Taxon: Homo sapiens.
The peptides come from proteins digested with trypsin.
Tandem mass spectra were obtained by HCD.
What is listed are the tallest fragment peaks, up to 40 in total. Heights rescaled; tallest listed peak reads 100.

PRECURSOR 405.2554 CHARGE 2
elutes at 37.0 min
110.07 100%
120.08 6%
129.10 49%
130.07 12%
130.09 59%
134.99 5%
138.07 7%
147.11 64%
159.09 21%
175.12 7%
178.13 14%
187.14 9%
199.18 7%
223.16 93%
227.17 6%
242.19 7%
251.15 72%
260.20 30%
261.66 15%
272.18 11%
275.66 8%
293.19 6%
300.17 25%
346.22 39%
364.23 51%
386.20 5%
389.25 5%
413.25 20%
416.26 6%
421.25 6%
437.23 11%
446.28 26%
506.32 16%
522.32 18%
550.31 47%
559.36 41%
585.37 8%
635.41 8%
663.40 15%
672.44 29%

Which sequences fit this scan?
HIIWLK (85%); or HILWLK (10%)
I/L variants: identical fragment masses.

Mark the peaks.
- 147.11: y1 +K
- 260.20: y2 +L
- 446.28: y3 +W
- 559.36: y4 +I
- 672.44: y5 +I
- 251.15: b2 +HI
- 364.23: b3 +I
- 550.31: b4 +W
- 275.66: b4++
- 663.40: b5 +L
- 129.10: y1-H2O
- 130.09: y1-NH3
- 242.19: y2-H2O
- 346.22: b3-H2O
- 223.16: a2
- 522.32: a4
- 635.41: a5
- 199.18: int. II-CO
- 227.17: int. II
- 272.18: int. IW-CO
- 300.17: int. IW
- 413.25: int. IIW
- 110.07: H immonium
- 159.09: W immonium

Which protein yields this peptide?
BPI fold-containing family B member 1 (BPIFB1, Q8TDL5), residues 83 to 88 (other genes whose proteins hold it: 2).

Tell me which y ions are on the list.
y1, y2, y3, y4 and y5.

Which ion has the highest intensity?
m/z: 110.07 | Ion: H immonium | Description: the immonium ion of histidine